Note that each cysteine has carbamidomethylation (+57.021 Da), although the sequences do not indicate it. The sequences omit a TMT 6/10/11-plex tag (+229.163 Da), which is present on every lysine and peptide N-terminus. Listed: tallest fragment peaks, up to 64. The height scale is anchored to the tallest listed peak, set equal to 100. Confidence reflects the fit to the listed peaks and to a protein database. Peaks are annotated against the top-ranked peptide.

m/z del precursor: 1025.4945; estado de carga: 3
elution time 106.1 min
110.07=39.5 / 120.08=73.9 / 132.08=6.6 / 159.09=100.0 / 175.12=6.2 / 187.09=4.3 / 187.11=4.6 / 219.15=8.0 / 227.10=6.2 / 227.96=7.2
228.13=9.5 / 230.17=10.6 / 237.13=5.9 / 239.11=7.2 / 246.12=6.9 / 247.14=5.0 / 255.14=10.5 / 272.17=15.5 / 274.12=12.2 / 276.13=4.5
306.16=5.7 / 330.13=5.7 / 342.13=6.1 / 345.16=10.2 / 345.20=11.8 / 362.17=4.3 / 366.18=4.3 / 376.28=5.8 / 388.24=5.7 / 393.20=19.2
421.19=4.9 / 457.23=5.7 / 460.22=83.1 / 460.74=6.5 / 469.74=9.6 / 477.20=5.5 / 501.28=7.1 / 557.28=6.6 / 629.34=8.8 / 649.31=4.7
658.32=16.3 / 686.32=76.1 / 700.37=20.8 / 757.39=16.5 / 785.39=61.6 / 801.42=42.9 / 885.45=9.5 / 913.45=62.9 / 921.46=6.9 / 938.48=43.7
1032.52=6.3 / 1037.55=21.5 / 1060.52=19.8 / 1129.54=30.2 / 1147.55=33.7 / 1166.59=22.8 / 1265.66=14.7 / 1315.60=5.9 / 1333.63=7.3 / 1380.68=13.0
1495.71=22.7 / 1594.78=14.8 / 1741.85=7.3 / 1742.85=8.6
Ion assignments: 175.12 [y1 +R]; 272.17 [y2 +P]; 501.28 [y4 +TQ]; 629.34 [y5 +Q]; 700.37 [y6 +A]; 801.42 [y7 +T]; 938.48 [y8 +H]; 469.74 [y8^2+]; 1037.55 [y9 +V]; 1166.59 [y10 +E]; 1265.66 [y11 +V]; 1380.68 [y12 +D]; 1495.71 [y13 +D]; 1594.78 [y14 +V]; 1741.85 [y15 +F]; 345.20 [b1 +D]; 460.22 [b2 +D]; 557.28 [b3 +P]; 686.32 [b4 +E]; 785.39 [b5 +V]; 913.45 [b6 +Q]; 1060.52 [b7 +F]; 1147.55 [b8 +S]; 1333.63 [b9 +W]; 255.14 [y2-NH3]; 921.46 [y8-NH3]; 460.74 [y8-H2O^2+]; 1129.54 [b8-H2O]; 1315.60 [b9-H2O]; 757.39 [a5]; 885.45 [a6]; 1032.52 [a7]; 219.15 [int FV-CO]; 227.10 [int PE]; 228.13 [int VQ]; 237.13 [int VH]; 239.11 [int HT]; 246.12 [int SW-CO]; 247.14 [int FV]; 274.12 [int SW]; 276.13 [int QF]; 330.13 [int VDD]; 342.13 [int DPE]; 362.17 [int FVD]; 366.18 [int EVH]; 421.19 [int FSW]; 477.20 [int FVDD]; 110.07 [H immonium]; 120.08 [F immonium]; 159.09 [W immonium]; 230.17 [whole tag]; 1742.85 [y15 iso1]
Possible peptides:
#1 DDPEVQFSWFVDDVEVHTAQTQPR	high
Matched intensity: 92%; Bonds covered: 22 of 23; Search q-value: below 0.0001

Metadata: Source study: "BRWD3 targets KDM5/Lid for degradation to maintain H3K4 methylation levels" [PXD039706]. Taxon: Drosophila melanogaster. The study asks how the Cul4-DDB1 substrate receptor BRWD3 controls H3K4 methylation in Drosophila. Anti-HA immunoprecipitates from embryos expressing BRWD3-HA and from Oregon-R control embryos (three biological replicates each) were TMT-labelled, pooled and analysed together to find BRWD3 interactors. Conditions of this sample: material: embryos; time: 18-24 h after egg laying; extract: anti-HA immunoprecipitation; mixed conditions: BRWD3-HA IP and Oregon-R control IP, 3 replicates each. Proteins were digested with trypsin. The measurements used Orbitrap Fusion as the mass spectrometer and HCD for fragmentation.